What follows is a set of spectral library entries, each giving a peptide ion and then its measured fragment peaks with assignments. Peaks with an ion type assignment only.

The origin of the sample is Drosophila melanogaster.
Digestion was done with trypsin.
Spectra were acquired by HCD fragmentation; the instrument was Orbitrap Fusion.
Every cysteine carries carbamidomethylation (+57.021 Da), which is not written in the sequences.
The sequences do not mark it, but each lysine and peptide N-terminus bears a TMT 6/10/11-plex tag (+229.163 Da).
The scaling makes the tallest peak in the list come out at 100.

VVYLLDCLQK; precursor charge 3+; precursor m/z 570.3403
704.457  100 <b4>
376.276  72 <y1>
591.371  66 <b3>
504.335  63 <y2>
230.170  58 <intact tag>
428.308  31 <b2>
329.239  24 <b1>
Match confidence: near certain, 99%

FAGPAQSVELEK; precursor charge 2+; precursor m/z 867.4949
230.170  100 <intact tag>
377.238  31 <b1>
376.275  22 <y1>
505.296  22 <b3>
618.401  20 <y3>
448.276  19 <b2>
747.448  16 <y4>
349.245  15 <a1>
Match confidence: near certain, 99%